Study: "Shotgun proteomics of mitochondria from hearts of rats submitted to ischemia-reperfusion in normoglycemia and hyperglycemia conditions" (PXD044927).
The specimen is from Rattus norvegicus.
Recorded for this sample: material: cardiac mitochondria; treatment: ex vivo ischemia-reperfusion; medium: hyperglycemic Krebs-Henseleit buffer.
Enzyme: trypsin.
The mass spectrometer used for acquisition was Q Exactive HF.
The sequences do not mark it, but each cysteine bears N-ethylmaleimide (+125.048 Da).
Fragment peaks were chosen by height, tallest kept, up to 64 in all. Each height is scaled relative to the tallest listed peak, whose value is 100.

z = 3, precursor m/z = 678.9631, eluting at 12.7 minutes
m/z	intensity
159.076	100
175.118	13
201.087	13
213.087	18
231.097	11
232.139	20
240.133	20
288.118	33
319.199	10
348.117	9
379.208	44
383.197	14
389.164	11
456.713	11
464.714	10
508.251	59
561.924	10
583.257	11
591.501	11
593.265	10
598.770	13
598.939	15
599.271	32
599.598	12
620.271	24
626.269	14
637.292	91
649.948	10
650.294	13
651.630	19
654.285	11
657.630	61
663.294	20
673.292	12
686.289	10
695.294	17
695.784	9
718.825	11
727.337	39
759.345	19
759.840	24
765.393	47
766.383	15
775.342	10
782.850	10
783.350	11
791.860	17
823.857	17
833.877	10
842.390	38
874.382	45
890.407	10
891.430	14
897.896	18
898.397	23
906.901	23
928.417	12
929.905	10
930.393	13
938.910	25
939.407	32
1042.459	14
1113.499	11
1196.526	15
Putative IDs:
1. SAETEKEM[Oxidation]ANM[Dioxidation]KEEFGR - very likely, 90%
Mods: oxidation on M8 and dioxidation on M11 | Formula: C81H131N23O34S2 | Precursor mass error: +0.2 ppm | Intensity explained: 76% | Stretches of unproven order: none
Assigned peaks:
159.076	b(2)
175.118	y(1)
201.087	internal-AE
213.087	internal-ET-H2O
231.097	internal-ET
232.139	y(2)
288.118	b(3)
379.208	y(3)
383.197	y(6)²⁺
389.164	b(4)
464.714	y(7)²⁺
508.251	y(4)
583.257	y(14)³⁺
620.271	y(5)-NH3
626.269	y(15)³⁺
637.292	y(5)
649.948	y(16)³⁺
657.630	prec-CH4SO³⁺
663.294	y(11)-CH4SO²⁺
673.292	prec-NH3³⁺
686.289	y(11)-H2O²⁺
695.294	y(11)²⁺
727.337	y(12)-CH4SO²⁺
759.345	y(12)²⁺
759.840	y(12)²⁺ iso1
765.393	y(6)
775.342	b(7)
791.860	y(13)-CH4SO²⁺
823.857	y(13)²⁺
842.390	y(14)-CH4SO²⁺
874.382	y(14)²⁺
906.901	y(15)-CH4SO²⁺
928.417	y(7)
929.905	y(15)-H2O²⁺
930.393	y(15)-NH3²⁺
938.910	y(15)²⁺
939.407	y(15)²⁺ iso1
1042.459	y(8)
1113.499	y(9)
1196.526	y(10)-CH4SO